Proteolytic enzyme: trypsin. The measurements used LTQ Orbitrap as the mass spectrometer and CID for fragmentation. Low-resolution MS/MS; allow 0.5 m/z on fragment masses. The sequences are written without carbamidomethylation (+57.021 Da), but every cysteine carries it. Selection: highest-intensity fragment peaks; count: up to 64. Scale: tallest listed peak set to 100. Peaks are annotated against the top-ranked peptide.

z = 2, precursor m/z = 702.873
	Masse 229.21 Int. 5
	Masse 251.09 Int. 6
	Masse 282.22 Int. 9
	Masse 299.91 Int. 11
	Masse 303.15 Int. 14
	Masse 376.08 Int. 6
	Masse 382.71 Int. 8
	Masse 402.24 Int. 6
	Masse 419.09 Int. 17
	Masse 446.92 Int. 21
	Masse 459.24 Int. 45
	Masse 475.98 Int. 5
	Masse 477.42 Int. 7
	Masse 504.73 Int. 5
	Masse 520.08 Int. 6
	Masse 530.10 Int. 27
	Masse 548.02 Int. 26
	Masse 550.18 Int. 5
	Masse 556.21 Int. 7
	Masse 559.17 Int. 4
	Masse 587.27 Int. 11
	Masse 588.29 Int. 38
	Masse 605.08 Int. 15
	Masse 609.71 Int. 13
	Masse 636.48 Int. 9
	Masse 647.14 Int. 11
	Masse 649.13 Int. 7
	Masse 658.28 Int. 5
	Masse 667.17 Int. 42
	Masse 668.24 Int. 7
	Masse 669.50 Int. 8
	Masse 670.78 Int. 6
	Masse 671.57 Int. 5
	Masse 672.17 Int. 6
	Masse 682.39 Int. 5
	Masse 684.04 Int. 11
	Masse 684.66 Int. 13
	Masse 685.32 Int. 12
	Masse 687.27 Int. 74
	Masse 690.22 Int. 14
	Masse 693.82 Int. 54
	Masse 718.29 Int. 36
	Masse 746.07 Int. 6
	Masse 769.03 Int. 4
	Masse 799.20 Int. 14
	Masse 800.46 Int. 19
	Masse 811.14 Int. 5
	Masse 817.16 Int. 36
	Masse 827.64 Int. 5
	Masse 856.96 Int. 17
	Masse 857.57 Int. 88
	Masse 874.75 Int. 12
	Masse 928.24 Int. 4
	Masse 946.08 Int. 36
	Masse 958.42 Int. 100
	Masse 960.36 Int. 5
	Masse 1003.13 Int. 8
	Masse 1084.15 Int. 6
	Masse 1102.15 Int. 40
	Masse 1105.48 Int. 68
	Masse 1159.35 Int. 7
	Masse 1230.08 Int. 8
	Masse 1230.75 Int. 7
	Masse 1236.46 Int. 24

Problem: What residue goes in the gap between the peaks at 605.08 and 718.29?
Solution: Subtraction gives 113.21, which matches the residue mass of leucine or isoleucine (L/I) (113.08).

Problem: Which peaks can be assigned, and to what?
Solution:
| m/z | ion |
|---|---|
| 303.15 | y3 +GAR |
| 402.24 | y4 +V |
| 459.24 | y5 +G |
| 588.29 | y6 +E |
| 687.27 | y7 +V |
| 800.46 | y8 +I |
| 857.57 | y9 +G |
| 958.42 | y10 +T |
| 1105.48 | y11 +F |
| 1236.46 | y12 +M |
| 667.17 | y13²⁺ +P |
| 299.91 | b3 +APM |
| 446.92 | b4 +F |
| 548.02 | b5 +T |
| 605.08 | b6 +G |
| 718.29 | b7 +I |
| 817.16 | b8 +V |
| 1159.35 | b12 |
| 1230.75 | b13 +A |
| 609.71 | y12-H2O²⁺ |
| 282.22 | b3-H2O |
| 530.10 | b5-H2O |
| 587.27 | b6-H2O |
| 799.20 | b8-H2O |
| 928.24 | b9-H2O |
| 419.09 | a4 |
| 520.08 | a5 |
| 690.22 | a7 |
| 693.82 | precursor-H2O²⁺ |

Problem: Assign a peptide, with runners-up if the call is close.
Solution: {"APMFTGIVEGVGAR": "confident, 99%"}

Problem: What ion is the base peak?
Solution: m/z 958.42 is due to y10, that is, the last 10 residues (TGIVEGVGAR), charge 1+.

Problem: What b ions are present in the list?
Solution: b3, b4, b5, b6, b7, b8, b12 and b13.

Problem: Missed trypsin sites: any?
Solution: Zero missed sites.

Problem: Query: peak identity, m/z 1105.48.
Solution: The ion y11 accounts for m/z 1105.48: the last 11 residues (FTGIVEGVGAR), charge 1+.